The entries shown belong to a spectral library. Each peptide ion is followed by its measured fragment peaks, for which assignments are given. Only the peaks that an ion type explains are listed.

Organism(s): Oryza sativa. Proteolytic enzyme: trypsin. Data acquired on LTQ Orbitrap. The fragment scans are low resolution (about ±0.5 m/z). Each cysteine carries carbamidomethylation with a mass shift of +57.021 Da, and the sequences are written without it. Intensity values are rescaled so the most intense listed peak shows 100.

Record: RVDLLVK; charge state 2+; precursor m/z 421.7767
m=130.07 i=9 y1-NH3,
m=147.04 i=17 y1,
m=246.13 i=12 y2,
m=353.20 i=2 b3-H2O,
m=359.28 i=2 y3,
m=371.25 i=48 b3,
m=372.37 i=6 b3 13C,
m=472.36 i=23 y4,
m=473.37 i=5 y4 13C,
m=484.28 i=13 b4,
m=485.31 i=3 b4 13C,
m=597.42 i=80 b5,
m=598.47 i=19 b5 13C,
m=668.47 i=9 y6-H2O or a6,
m=679.31 i=2 b6-NH3,
m=696.44 i=100 b6,
m=697.45 i=34 b6 13C
Confidence: 99%

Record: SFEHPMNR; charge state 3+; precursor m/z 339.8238
m=207.09 i=38 a2,
m=234.99 i=15 b2,
m=259.25 i=14 y4++,
m=327.70 i=4 y5++,
m=383.38 i=58 y6-H2O++,
m=392.31 i=100 y6++,
m=465.92 i=18 y7++,
m=501.28 i=3 b4,
m=517.36 i=13 y4,
m=518.50 i=2 y4 13C
Confidence: 99%

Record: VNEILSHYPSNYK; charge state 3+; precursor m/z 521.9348
m=197.09 i=3 b2-NH3,
m=343.23 i=5 b3,
m=454.81 i=5 y7++,
m=456.12 i=3 b4,
m=498.40 i=18 y8++,
m=554.90 i=81 y9++,
m=569.34 i=4 b5,
m=608.22 i=13 y5,
m=611.46 i=42 y10++,
m=618.93 i=23 b11-H2O++,
m=667.02 i=14 y11-H2O++,
m=676.03 i=100 y11++,
m=733.08 i=59 y12++,
m=771.37 i=4 y6,
m=793.26 i=2 b7
Confidence: 99%

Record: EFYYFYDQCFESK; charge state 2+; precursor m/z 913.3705
m=345.23 i=7 y3-H2O,
m=363.23 i=7 y3,
m=422.04 i=8 b3-H2O,
m=440.02 i=10 b3,
m=510.42 i=6 y4,
m=584.91 i=29 b4-H2O,
m=603.05 i=8 b4,
m=670.36 i=25 y5,
m=693.95 i=11 y10++,
m=722.24 i=7 a5,
m=732.07 i=33 b5-H2O,
m=733.04 i=9 b5-H2O 13C,
m=750.07 i=24 b5,
m=751.20 i=7 b5 13C,
m=775.45 i=22 y11++,
m=798.27 i=26 y6,
m=799.43 i=9 y6 13C,
m=885.21 i=6 a6,
m=1028.14 i=9 b7,
m=1059.37 i=7 y8-NH3,
m=1076.37 i=100 y8,
m=1077.40 i=24 y8 13C,
m=1156.14 i=9 b8,
m=1157.17 i=7 b8 13C,
m=1205.56 i=6 y9-H2O,
m=1223.45 i=85 y9,
m=1224.54 i=35 y9 13C,
m=1298.40 i=11 b9-H2O,
m=1316.37 i=10 b9,
m=1386.47 i=34 y10,
m=1387.50 i=20 y10 13C,
m=1463.28 i=11 b10,
m=1592.54 i=19 b11,
m=1593.47 i=11 b11 13C
Confidence: 99%